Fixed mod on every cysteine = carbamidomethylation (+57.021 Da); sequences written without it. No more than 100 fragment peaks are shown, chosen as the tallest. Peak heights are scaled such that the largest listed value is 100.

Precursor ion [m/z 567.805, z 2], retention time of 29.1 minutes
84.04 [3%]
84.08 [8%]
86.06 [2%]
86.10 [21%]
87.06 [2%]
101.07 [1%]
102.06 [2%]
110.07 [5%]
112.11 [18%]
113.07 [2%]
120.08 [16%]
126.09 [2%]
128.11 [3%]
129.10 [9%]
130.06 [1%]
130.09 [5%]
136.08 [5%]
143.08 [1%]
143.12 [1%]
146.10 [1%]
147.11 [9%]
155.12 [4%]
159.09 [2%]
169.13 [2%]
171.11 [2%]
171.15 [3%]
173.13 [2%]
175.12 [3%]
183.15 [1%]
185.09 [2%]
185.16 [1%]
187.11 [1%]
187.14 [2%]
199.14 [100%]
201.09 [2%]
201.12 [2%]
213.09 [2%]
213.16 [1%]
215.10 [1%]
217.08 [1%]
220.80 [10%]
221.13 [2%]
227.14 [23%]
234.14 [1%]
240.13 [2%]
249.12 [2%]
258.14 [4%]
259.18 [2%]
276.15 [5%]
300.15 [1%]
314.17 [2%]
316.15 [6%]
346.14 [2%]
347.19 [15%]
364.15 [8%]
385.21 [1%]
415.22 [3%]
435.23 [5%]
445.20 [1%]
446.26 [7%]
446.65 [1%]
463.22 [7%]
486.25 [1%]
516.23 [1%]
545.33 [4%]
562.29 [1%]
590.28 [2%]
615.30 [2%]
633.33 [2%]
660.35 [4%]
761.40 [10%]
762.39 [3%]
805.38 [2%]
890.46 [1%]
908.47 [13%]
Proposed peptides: {"(+26)-SLFTDVVAEK": "leaning, 80%"}
Assignments:
* 147.11 = y1+ +K
* 276.15 = y2+ +E
* 347.19 = y3+ +A
* 446.26 = y4+ +V
* 660.35 = y6+ +DV
* 761.40 = y7+ +T
* 908.47 = y8+ +F
* 227.14 = b2+ +(+26)-SL
* 590.28 = b5+ +FTD
* 129.10 = y1-H2O+
* 130.09 = y1-NH3+
* 258.14 = y2-H2O+
* 890.46 = y8-H2O+
* 86.06 = a1+
* 199.14 = a2+
* 143.12 = internal VA-CO
* 171.11 = internal VA
* 187.11 = internal DV-CO
* 201.09 = internal AE
* 215.10 = internal DV
* 217.08 = internal TD
* 221.13 = internal FT-CO
* 249.12 = internal FT
* 300.15 = internal VAE
* 314.17 = internal DVV
* 316.15 = internal TDV
* 346.14 = internal FTD-H2O
* 364.15 = internal FTD
* 385.21 = internal DVVA
* 415.22 = internal TDVV
* 463.22 = internal FTDV
* 84.04 = immonium E-H2O
* 84.08 = immonium K-NH3
* 86.10 = immonium L/I
* 102.06 = immonium E
* 120.08 = immonium F

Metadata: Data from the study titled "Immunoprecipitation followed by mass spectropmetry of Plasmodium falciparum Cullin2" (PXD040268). Organism: Plasmodium falciparum 3D7. Sample conditions: material: asexual blood-stage parasites (saponin-isolated); genotype: PfCullin-2-cDDHA knock-in (HA-tagged); treatment: bait PfCullin-2-HA; extract: anti-HA immunoprecipitate. Protein cleavage by trypsin. Mass spectrometer: Q Exactive HF. Fragmentation method: HCD.